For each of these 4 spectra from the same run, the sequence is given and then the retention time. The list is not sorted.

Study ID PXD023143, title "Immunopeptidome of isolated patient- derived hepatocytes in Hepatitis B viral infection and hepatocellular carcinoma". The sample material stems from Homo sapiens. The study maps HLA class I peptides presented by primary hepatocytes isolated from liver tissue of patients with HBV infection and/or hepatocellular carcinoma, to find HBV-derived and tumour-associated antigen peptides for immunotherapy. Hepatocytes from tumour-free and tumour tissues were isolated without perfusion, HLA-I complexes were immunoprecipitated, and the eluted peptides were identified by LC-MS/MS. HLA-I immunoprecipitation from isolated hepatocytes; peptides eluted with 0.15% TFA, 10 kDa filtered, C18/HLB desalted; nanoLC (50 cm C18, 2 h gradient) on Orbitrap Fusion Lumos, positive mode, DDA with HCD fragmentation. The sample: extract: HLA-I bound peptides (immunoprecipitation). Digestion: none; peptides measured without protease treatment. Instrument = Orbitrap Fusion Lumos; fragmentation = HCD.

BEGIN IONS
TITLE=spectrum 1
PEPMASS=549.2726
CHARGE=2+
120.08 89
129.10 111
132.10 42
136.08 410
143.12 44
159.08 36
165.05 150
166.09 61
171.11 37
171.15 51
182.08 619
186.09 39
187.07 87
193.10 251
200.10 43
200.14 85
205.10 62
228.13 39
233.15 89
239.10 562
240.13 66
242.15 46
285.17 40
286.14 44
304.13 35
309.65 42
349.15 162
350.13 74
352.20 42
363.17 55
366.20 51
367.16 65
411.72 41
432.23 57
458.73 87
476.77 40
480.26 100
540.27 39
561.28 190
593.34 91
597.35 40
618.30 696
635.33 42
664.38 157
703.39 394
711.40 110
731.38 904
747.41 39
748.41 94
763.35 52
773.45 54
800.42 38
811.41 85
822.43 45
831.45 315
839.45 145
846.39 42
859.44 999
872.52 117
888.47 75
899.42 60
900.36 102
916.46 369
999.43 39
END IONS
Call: RQFEGLQGY
Conf.: 99%
Fragment assignments: 120.08 = imm(F); 136.08 = imm(Y); 143.12 = internal GL-28; 159.08 = internal EG-28; 171.11 = internal GL; 182.08 = y1; 186.09 = internal QG; 187.07 = internal EG; 239.10 = y2; 242.15 = internal LQ; 285.17 = b2; 309.65 = b5^2; 349.15 = y3-18; 350.13 = y3-17; 366.20 = b6^2; 367.16 = y3; 432.23 = b3; 458.73 = b8^2; 561.28 = b4; 618.30 = b5; 703.39 = a6; 731.38 = b6; 831.45 = a7; 859.44 = b7; 888.47 = a8; 916.46 = b8
Recorded at 56.5 min

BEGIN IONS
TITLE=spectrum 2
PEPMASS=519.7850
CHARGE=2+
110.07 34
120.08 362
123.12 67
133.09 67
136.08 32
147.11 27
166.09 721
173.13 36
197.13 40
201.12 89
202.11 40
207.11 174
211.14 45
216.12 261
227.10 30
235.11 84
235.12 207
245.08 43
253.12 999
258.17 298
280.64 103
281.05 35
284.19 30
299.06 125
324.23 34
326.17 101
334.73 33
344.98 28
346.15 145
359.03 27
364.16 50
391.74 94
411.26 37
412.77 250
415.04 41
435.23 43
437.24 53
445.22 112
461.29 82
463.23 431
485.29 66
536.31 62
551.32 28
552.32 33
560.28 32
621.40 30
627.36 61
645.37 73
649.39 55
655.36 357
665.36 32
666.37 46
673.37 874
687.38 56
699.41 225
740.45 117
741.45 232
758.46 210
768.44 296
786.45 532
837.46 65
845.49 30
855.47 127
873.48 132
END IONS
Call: HPEVPLISF
Conf.: 99%
Fragment assignments: 110.07 = imm(H); 120.08 = imm(F); 166.09 = y1; 173.13 = internal IS-28; 197.13 = internal VP; 201.12 = internal IS; 211.14 = internal PL; 227.10 = internal PE; 235.11 = y2-18; 235.12 = b2; 253.12 = y2; 280.64 = b5^2; 324.23 = internal PLI; 326.17 = internal PEV; 346.15 = b3-18; 364.16 = b3; 411.26 = internal PLIS; 435.23 = a4; 437.24 = b8^2; 445.22 = b4-18; 463.23 = b4; 536.31 = internal PEVPL; 560.28 = b5; 645.37 = a6; 649.39 = internal PEVPLI; 655.36 = b6-18; 673.37 = b6; 758.46 = a7; 768.44 = b7-18; 786.45 = b7; 845.49 = a8; 855.47 = b8-18; 873.48 = b8
Recorded at 84.0 min

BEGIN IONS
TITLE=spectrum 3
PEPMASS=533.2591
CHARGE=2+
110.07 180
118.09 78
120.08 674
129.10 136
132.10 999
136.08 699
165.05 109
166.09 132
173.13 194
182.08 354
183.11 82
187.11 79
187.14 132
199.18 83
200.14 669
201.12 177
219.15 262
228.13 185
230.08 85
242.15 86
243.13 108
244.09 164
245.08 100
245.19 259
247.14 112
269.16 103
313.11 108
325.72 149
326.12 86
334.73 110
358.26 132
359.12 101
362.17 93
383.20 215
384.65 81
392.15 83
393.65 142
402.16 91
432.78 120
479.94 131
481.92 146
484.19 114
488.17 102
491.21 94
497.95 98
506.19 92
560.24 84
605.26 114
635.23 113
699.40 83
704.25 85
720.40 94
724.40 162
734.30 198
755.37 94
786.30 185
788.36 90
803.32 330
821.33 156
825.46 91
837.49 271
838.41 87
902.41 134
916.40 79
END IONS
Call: VFDENESLL
Conf.: 99%
Fragment assignments: 120.08 = imm(F); 132.10 = y1; 219.15 = a2; 245.19 = y2; 247.14 = b2; 359.12 = internal DEN; 362.17 = b3; 392.15 = internal FDE; 488.17 = internal DENE; 491.21 = b4; 506.19 = internal FDEN; 605.26 = b5; 734.30 = b6; 803.32 = b7-18; 821.33 = b7; 916.40 = b8-18
Recorded at 76.7 min

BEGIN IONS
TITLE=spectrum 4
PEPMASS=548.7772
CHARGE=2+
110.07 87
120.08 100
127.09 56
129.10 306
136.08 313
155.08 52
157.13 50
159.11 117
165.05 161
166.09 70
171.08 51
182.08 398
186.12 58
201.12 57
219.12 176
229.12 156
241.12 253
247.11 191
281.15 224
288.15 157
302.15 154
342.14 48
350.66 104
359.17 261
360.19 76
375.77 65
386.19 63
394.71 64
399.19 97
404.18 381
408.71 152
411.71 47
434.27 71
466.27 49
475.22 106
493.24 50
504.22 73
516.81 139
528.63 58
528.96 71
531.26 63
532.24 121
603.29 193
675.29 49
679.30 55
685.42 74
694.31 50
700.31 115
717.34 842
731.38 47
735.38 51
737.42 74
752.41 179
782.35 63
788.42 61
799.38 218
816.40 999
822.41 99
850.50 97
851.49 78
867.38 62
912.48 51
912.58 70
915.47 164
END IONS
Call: KM[Oxidation]NNVNVVY
Conf.: 99%
Fragment assignments: 136.08 = imm(Y); 182.08 = y1; 281.15 = y2; 302.15 = b5^2; 350.66 = b6-17^2; 359.17 = b6^2; 408.71 = b7^2; 504.22 = b4; 603.29 = b5; 700.31 = b6-17; 717.34 = b6; 752.41 = b7-64; 799.38 = b7-17; 816.40 = b7; 915.47 = b8
Recorded at 44.9 min